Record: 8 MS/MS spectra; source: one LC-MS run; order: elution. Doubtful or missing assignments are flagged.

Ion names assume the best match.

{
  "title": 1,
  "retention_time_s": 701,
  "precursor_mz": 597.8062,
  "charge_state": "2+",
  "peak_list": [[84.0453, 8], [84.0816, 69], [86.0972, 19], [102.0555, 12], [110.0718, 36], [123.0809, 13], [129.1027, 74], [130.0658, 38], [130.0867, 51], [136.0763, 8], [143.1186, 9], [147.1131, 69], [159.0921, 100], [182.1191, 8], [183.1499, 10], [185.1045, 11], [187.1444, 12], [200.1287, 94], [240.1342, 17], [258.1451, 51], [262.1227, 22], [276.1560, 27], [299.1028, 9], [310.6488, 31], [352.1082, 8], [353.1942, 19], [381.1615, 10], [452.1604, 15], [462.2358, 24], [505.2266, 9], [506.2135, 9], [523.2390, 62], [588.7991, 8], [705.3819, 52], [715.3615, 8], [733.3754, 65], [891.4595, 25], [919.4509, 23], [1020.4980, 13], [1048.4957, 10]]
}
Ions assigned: 147.11 y1 +K | 276.16 y2 +E | 462.24 y3 +W | 185.10 b1 +(fo)-R | 523.24 b4 +HSN | 262.12 b4²⁺ | 310.65 b5²⁺ +P | 733.38 b6 +L | 919.45 b7 +W | 1048.50 b8 +E | 129.10 y1-H2O | 130.09 y1-NH3 | 258.15 y2-H2O | 505.23 b4-H2O | 506.21 b4-NH3 | 715.36 b6-H2O | 705.38 a6 | 891.46 a7 | 1020.50 a8 | 588.80 p-H2O²⁺ | 84.05 imm(E-H2O) | 84.08 imm(K-NH3) | 86.10 imm(L/I) | 102.06 imm(E) | 110.07 imm(H) | 159.09 imm(W)
Interpretation: (fo)-RHSNPLWEK [fairly high, 85%]
Molecular formula: C53H79N17O15
Mass error: +3.1 ppm

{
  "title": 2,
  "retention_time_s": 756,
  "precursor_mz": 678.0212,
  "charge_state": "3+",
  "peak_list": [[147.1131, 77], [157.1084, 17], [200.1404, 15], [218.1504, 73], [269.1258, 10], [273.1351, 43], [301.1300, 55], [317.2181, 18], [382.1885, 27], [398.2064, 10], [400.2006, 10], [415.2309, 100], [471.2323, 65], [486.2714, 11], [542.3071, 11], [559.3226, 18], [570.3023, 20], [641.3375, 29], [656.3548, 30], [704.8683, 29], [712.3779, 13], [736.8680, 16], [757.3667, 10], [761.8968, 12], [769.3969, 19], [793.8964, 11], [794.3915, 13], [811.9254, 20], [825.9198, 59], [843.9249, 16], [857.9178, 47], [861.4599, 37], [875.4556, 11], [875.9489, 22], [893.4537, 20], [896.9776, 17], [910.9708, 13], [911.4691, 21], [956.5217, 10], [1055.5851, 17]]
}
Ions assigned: 147.11 y1 +K | 218.15 y2 +A | 317.22 y3 +V | 559.32 y6 +GGQ | 471.23 b4 | 570.30 b5 +V | 641.34 b6 +A | 712.38 b7 +A | 769.40 b8 +G | 736.87 b14²⁺ | 793.90 b16²⁺ +GG | 857.92 b17²⁺ +Q | 200.14 y2-H2O | 542.31 a5 | 656.35 p-CH4SO³⁺ | 486.27 TRLD internal | 794.39 b16²⁺ 13C
Interpretation: RQADVAAGM(ox)ATRLDGGQVAK isolated at M+1 [high, 99%]
Molecular formula: C82H143N29O29S

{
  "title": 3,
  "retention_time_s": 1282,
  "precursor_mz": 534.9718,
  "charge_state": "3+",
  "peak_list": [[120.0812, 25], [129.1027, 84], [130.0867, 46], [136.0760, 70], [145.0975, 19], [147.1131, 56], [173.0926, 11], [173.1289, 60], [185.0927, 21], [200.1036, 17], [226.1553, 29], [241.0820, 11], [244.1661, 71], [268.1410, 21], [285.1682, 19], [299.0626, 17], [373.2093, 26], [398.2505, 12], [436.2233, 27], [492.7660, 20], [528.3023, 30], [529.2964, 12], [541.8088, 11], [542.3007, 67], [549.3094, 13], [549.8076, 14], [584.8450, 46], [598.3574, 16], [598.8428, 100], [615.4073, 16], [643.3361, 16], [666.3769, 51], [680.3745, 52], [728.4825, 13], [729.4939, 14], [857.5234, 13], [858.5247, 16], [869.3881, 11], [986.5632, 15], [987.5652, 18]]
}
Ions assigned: 147.11 y1 +K | 244.17 y2 +P | 436.22 b7²⁺ | 492.77 b8²⁺ +I | 542.30 b9²⁺ +V | 598.84 b10²⁺ +L | 680.37 b11²⁺ +Y | 129.10 y1-H2O | 130.09 y1-NH3 | 226.16 y2-H2O | 529.30 p-NH3³⁺ | 136.08 imm(Y)
Interpretation: (fo)-SSNRRIEIVLYPK [medium, 75%]

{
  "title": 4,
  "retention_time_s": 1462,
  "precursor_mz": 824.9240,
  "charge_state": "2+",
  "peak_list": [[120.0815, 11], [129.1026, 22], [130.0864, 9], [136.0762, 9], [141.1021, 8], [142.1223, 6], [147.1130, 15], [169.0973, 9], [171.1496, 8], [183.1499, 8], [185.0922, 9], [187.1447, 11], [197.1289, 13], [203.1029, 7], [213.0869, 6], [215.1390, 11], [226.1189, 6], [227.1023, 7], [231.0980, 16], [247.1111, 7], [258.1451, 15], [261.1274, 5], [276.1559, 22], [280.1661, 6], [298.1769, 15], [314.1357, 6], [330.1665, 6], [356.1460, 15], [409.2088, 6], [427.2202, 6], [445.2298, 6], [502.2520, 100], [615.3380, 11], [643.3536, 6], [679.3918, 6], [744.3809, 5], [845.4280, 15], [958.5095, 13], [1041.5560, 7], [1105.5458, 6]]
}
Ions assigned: 147.11 y1 +K | 276.16 y2 +E | 502.25 y4 +PE | 615.34 y5 +I | 744.38 y6 +E | 845.43 y7 +T | 958.51 y8 +I | 1105.55 y9 +M(ox) | 215.14 b2 +LT | 445.23 b4 +TE | 129.10 y1-H2O | 130.09 y1-NH3 | 258.15 y2-H2O | 197.13 b2-H2O | 298.18 b3-H2O | 427.22 b4-H2O | 187.14 a2 | 185.09 TT-H2O internal | 203.10 TT internal | 213.09 TE-H2O internal | 227.10 PE internal | 231.10 TE internal | 247.11 VM(ox) internal | 261.13 M(ox)I internal | 330.17 TEV internal | 356.15 PEE internal
Interpretation: LTTEVM(ox)ITEIPEEK [high, 99%]
Molecular formula: C71H121N15O27S
Mass error: +3.5 ppm
Peptide ends: one end was not made by the enzyme

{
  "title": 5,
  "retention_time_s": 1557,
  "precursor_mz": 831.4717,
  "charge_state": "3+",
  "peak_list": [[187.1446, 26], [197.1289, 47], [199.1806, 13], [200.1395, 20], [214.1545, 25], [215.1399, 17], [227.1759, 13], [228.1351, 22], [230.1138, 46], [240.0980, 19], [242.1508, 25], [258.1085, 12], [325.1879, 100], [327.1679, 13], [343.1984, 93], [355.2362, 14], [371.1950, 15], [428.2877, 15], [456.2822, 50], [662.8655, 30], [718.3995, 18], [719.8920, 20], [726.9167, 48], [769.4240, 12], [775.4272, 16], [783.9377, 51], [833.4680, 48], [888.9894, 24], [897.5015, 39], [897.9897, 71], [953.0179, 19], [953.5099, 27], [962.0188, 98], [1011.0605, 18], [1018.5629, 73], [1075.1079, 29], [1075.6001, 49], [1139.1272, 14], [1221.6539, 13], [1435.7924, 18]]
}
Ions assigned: 726.92 y13²⁺ | 783.94 y14²⁺ +N | 833.47 y15²⁺ +V | 897.50 y16²⁺ +Q | 962.02 y17²⁺ +E | 1018.56 y18²⁺ +I | 1075.11 y19²⁺ +L | 1139.13 y20²⁺ +Q | 215.14 b2 +IT | 343.20 b3 +Q | 456.28 b4 +L | 1435.79 y13-NH3 | 718.40 y13-NH3²⁺ | 775.43 y14-NH3²⁺ | 888.99 y16-NH3²⁺ | 953.02 y17-H2O²⁺ | 953.51 y17-NH3²⁺ | 197.13 b2-H2O | 325.19 b3-H2O | 187.14 a2 | 428.29 a4 | 199.18 LI-CO internal | 200.14 QV-CO internal | 214.15 QL-CO internal | 227.18 LI internal | 228.14 QV internal | 230.11 TQ internal | 240.10 EQ-H2O internal | 242.15 QL internal | 258.11 EQ internal | 355.24 QLI internal | 371.20 IEQ internal | 1075.60 y19²⁺ 13C
Interpretation: ITQLIEQVNPGGQVWNVRVGRK isolated at M+1 [fairly high, 90%]
Molecular formula: C110H183N35O31

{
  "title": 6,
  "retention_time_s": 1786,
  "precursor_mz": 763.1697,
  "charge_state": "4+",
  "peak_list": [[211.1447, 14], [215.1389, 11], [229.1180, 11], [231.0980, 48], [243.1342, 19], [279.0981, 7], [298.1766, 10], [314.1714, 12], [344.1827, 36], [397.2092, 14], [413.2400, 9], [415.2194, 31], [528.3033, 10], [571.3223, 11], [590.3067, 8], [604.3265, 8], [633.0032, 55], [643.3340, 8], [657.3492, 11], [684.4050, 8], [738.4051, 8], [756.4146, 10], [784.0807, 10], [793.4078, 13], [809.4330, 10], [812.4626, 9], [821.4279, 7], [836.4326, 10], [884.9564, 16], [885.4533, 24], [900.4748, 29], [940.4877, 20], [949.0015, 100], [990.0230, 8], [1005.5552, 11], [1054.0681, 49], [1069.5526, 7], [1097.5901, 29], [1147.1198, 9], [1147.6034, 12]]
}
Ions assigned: 900.47 y16²⁺ | 949.00 y17²⁺ +P | 633.00 y17³⁺ | 1054.07 y19²⁺ +PL | 1097.59 y20²⁺ +S | 1147.12 y21²⁺ +V | 231.10 b2 +TE | 344.18 b3 +L | 415.22 b4 +A | 528.30 b5 +I | 657.35 b6 +E | 756.41 b7 +V | 940.49 y17-NH3²⁺ | 397.21 b4-H2O | 738.41 b7-H2O | 211.14 PL internal | 215.14 EL-CO internal | 229.12 EV internal | 243.13 EL internal | 298.18 SPL internal | 314.17 ELA internal | 413.24 AIEV internal
Interpretation: TELAIEVVSPLPPLQYRASSSTYGVSRK isolated at M+1 [fairly high, 90%]
Molecular formula: C136H222N36O43

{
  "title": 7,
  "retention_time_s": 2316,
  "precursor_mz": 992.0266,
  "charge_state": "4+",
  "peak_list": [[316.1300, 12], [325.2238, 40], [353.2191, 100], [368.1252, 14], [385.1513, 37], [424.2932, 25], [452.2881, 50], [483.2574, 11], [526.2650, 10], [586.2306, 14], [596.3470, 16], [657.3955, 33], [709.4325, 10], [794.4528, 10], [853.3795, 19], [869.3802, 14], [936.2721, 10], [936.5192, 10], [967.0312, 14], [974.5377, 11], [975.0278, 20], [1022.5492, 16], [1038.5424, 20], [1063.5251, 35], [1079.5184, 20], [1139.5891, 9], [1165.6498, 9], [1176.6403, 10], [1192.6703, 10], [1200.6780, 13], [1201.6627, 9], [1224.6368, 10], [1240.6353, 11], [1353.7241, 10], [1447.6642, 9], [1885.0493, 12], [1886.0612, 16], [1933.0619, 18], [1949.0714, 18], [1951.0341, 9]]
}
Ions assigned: 657.40 y6 | 794.45 y7 +H | 1038.54 y9 +PM(ox) | 1139.59 y10 +T | 1240.64 y11 +T | 1353.72 y12 +I | 1949.07 y18 | 975.03 y18²⁺ | 1200.68 y23²⁺ | 853.38 b9 | 1063.53 b11 +PI | 974.54 y9-CH4SO | 1176.64 y11-CH4SO | 1885.05 y18-CH4SO | 1447.66 b14-H2O | 353.22 VPGV internal | 452.29 PGVVV internal | 483.26 PLSGQ internal | 526.27 PIWE internal | 586.23 PMDGAN internal | 1886.06 y18-CH4SO 13C
Interpretation: GPIPMDGANPIWESVPGVVVPLSGQLITTPM(ox)HPNISVK isolated at M+1 [fairly high, 90%]
Molecular formula: C179H287N45O52S2

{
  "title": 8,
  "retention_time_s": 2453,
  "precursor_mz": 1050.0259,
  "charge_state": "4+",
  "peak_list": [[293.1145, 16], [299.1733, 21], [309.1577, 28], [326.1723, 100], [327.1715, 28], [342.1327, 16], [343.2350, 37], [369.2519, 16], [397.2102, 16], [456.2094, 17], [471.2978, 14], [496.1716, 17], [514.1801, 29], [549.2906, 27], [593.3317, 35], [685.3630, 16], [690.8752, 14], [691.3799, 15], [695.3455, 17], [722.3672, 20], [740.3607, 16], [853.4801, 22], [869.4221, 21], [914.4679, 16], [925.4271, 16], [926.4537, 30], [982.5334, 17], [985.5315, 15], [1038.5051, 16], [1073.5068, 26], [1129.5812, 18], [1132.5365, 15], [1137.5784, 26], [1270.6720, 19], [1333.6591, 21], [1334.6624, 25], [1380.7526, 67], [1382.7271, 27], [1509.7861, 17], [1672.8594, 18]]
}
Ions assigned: 343.24 y3 +VPK | 1380.75 y13 | 690.88 y13²⁺ | 1509.79 y14 +E | 1672.86 y15 +Y | 471.30 b4 | 853.48 b8 | 982.53 b9 +E | 1129.58 b10 +F | 1333.66 b12 +GM(ox) | 1038.51 y19-NH3²⁺ | 299.17 LNA internal | 326.17 PID internal | 342.13 EPD internal | 397.21 IDPA internal | 456.21 PQTE internal | 514.18 PDEGD internal | 593.33 PIDPAV internal | 691.38 y13²⁺ 13C | 1334.66 b12 13C
Interpretation: LFPIDPAVEFGM(ox)PQTESAVGGSYLYEPDEGDLLNALVPK isolated at M+2 [low, 60%]

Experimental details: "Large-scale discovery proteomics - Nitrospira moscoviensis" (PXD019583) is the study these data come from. The biological material was derived from Nitrospira moscoviensis. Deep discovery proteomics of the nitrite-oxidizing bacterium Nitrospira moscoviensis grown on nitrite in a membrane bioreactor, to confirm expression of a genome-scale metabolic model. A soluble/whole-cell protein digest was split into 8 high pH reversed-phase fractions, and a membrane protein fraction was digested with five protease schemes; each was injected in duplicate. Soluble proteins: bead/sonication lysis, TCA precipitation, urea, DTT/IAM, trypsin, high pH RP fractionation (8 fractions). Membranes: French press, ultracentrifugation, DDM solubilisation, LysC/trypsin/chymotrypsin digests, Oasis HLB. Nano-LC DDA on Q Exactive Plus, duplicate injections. Conditions of this sample: strain: M-1; genome: NZ_CP011801.1; material: cells; medium: NOB mineral salts medium with nitrite; setting: membrane bioreactor, steady state; extract: membrane protein fraction (DDM solubilised). Enzyme used for proteolysis: trypsin.